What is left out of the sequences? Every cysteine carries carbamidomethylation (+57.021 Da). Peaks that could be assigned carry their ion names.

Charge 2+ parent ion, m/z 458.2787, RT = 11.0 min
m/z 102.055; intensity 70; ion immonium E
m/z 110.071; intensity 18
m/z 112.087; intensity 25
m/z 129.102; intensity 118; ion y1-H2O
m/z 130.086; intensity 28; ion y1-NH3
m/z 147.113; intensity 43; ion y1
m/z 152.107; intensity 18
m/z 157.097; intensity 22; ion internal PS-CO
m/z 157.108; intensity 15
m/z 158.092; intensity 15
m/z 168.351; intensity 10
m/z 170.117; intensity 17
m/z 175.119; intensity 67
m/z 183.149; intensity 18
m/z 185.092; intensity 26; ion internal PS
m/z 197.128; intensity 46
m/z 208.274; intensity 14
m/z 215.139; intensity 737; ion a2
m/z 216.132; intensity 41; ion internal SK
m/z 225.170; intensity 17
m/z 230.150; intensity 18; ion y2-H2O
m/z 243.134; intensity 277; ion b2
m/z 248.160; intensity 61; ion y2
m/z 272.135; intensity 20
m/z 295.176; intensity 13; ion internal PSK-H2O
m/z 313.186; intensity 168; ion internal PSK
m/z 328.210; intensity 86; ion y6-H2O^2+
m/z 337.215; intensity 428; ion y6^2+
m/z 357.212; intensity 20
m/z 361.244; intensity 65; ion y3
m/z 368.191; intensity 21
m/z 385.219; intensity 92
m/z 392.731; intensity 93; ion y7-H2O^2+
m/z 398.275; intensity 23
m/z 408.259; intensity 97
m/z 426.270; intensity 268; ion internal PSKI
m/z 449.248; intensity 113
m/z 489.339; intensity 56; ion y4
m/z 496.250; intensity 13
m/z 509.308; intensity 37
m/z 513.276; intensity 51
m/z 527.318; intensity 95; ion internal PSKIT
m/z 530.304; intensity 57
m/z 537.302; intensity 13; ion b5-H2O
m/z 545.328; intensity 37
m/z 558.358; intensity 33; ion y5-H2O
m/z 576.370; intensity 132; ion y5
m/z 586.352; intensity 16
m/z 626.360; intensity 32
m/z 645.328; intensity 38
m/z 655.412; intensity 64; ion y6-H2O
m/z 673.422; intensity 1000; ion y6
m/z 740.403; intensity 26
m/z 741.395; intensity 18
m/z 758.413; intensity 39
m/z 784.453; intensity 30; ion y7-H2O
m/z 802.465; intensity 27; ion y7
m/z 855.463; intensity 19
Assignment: LEPSKITK (prob. 0.99)
PTMs: none; Molecular formula: C41H74N10O13; Calculated mass: 914.5437 Da; Species: Homo sapiens; Neutral mass: 914.543 Da; Order not shown by the fragments: none

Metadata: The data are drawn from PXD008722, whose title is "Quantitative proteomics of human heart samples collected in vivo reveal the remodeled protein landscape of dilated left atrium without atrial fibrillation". The sample is from Homo sapiens. The sample: material: right atrium biopsy; clinical group: mitral valve regurgitation; fraction: 12. Proteins were proteolysed with trypsin. Setup: Q Exactive, HCD.